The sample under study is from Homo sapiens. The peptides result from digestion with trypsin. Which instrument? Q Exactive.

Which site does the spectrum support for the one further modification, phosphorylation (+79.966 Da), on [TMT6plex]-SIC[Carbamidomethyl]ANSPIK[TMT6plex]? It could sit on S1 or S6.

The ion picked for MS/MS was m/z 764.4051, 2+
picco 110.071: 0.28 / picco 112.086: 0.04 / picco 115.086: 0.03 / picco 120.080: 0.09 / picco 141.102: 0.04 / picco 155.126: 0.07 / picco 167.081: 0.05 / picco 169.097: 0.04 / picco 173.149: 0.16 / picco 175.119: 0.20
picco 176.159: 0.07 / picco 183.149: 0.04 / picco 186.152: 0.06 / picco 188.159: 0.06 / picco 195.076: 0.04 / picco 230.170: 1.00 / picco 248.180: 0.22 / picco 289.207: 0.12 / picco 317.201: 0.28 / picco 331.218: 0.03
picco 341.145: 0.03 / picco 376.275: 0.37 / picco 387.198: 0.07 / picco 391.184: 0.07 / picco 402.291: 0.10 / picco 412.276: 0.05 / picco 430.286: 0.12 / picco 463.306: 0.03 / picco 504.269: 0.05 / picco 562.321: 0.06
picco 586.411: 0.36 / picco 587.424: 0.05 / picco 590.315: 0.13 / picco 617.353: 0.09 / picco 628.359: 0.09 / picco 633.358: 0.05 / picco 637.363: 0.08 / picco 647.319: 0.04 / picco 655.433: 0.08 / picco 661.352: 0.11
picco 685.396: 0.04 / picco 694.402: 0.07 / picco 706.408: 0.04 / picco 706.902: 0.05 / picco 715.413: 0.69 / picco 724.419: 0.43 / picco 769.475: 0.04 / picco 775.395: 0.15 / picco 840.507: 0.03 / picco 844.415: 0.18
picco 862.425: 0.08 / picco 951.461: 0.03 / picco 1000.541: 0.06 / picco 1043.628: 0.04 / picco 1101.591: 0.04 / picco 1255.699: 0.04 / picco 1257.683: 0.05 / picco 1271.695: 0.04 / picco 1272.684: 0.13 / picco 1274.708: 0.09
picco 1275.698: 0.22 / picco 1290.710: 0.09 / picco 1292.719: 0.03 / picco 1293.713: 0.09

Evidence: b1 at 317.201, b3 at 590.315 and b5 at 775.395. Fits S6. Does not fit S1. Answer: S6 ([TMT6plex]-SIC[Carbamidomethyl]ANS[Phospho]PIK[TMT6plex]).

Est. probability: 99%
What each peak is:
m/z 230.170: cleaved tag
m/z 289.207: a1
m/z 317.201: b1
m/z 376.275: y1
m/z 402.291: a2
m/z 412.276: b2-H2O
m/z 430.286: b2
m/z 562.321: a3
m/z 586.411: y3
m/z 590.315: b3
m/z 633.358: a4
m/z 655.433: y4-H3PO4
m/z 661.352: b4
m/z 715.413: precursor-H3PO4++
m/z 769.475: y5-H3PO4
m/z 775.395: b5
m/z 840.507: y6-H3PO4
m/z 844.415: b6-H3PO4
m/z 1000.541: y7-H3PO4